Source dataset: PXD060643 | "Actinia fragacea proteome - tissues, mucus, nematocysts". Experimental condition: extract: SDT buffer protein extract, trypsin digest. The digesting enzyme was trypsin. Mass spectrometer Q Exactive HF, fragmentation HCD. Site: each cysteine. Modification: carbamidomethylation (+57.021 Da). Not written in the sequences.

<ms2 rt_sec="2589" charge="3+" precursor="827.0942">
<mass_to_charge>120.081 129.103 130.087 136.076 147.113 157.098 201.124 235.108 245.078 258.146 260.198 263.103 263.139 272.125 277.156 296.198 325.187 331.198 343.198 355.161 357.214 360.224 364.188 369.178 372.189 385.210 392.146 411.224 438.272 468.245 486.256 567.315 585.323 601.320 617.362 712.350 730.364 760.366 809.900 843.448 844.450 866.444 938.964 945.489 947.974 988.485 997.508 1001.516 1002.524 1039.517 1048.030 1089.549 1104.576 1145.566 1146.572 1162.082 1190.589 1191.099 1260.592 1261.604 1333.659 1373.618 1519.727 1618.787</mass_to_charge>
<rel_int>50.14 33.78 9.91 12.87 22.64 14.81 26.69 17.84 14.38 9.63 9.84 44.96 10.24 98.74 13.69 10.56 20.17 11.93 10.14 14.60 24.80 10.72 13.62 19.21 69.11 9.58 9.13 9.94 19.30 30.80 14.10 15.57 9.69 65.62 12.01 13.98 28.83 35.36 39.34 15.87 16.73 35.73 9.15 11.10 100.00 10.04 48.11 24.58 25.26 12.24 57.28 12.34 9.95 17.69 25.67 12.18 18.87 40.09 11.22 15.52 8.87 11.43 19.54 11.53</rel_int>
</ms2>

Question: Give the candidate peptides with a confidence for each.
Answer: VGDLTVYIVGEEQKSEDKENVK (confident)

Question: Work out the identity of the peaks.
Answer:
a2: 129.103
y1-NH3: 130.087
imm. Y: 136.076
y1: 147.113
b2: 157.098
internal-TV: 201.124
internal-ED: 245.078
internal-KE: 258.146
internal-VY: 263.139
b3: 272.125
internal-YI: 277.156
y3-NH3: 343.198
a4: 357.214
y3: 360.224
internal-TVY: 364.188
internal-KEN: 372.189
b4: 385.210
b5-H2O: 468.245
b5: 486.256
b6-H2O: 567.315
b6: 585.323
y5: 617.362
y13^2+: 760.366
y14^2+: 809.900
y15^2+: 866.444
y16-H2O^2+: 938.964
y16^2+: 947.974
y17^2+: 997.508
y18-NH3^2+: 1039.517
y18^2+: 1048.030
y19^2+: 1104.576
y20^2+: 1162.082
y21^2+: 1190.589
y21^2+ isotope: 1191.099
y11: 1333.659
y13: 1519.727
y14: 1618.787

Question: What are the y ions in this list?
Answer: y1, y3, y5, y11, y13, y14, y15, y16, y17, y18, y19, y20 and y21.

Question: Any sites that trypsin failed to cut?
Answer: 2 skipped, after K14 and K18.